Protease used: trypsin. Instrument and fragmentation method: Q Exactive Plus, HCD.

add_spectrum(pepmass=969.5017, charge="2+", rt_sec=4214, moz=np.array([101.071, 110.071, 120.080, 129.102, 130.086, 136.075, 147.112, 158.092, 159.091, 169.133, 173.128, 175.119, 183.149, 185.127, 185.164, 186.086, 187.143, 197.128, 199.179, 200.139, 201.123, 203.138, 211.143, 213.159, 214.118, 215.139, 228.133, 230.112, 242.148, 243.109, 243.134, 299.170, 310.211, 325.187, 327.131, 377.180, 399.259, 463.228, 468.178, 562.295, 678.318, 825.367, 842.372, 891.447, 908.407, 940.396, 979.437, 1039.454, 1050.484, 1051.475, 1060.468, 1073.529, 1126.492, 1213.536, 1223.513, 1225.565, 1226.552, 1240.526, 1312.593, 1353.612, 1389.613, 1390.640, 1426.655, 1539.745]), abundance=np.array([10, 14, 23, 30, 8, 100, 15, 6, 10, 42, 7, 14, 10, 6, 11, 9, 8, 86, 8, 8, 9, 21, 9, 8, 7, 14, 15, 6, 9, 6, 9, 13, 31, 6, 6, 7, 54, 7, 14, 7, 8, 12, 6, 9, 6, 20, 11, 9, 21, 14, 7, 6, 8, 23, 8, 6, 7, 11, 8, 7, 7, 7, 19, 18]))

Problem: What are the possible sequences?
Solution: SDHQPITEAAYVNIPVIA
ID confidence: confident
Alternative assignments: none

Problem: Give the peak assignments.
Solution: 101.071 is immonium Q, 110.071 is immonium H, 136.075 is immonium Y, 185.127 is y2-H2O, 203.138 is y2, 310.211 is internal-IPV, 325.187 is internal-NIP, 377.180 is internal-YVN, 399.259 is y4, 468.178 is b4, 678.318 is b6, 908.407 is b8, 979.437 is b9, 1050.484 is b10, 1213.536 is b11, 1312.593 is b12, 1426.655 is b13, 1539.745 is b14

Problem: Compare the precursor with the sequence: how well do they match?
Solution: The error is -0.3 ppm, given a calculated m/z of 969.5020.

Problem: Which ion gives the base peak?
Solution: m/z 136.075 represents immonium Y, namely the immonium ion of tyrosine.

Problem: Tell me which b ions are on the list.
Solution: b4, b6, b8, b9, b10, b11, b12, b13 and b14.

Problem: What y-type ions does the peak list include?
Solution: y2 and y4.